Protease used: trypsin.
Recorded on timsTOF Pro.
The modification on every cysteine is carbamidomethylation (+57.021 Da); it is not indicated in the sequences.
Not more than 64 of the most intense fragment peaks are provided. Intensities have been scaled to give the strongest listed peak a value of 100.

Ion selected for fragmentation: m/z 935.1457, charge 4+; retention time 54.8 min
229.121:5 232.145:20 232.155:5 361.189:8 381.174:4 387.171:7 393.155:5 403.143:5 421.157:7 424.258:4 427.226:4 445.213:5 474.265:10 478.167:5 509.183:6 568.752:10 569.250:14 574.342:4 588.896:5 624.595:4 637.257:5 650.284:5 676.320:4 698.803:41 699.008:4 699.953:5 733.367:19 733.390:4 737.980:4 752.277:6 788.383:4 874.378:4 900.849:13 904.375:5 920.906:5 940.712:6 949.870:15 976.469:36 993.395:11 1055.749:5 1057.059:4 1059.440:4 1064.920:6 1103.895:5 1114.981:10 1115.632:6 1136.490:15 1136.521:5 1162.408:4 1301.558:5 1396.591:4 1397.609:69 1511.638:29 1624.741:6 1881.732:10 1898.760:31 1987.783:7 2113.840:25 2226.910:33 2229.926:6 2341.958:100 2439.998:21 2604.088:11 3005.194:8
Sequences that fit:
- RPVAECGDHLDCQSCLSAREPYCGWCVLEGR | 90%
Formula: C153H237N49O51S5
Calculated monoisotopic mass: 3736.6062 Da
Precursor mass error: -14.0 ppm
Intensity explained: 45%
Backbone bonds with an ion: 12 of 30
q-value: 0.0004
Residues the ladder does not order: R1-A4, E5-L16, A18-E20, G24-W25, G30-R31
Peak identities: 232.145 [y2]; 361.189 [y3]; 474.265 [y4]; 733.367 [y6]; 976.469 [y8]; 1136.490 [y9]; 568.752 [y9^2]; 650.284 [y10^2]; 1396.591 [y11]; 698.803 [y11^2]; 424.258 [b4]; 1898.760 [b16]; 993.395 [b17^2]; 2341.958 [b20]; 1301.558 [b22^2]; 3005.194 [b25]; 1055.749 [b26^3]; 229.121 [y4-17^2]; 1881.732 [b16-17]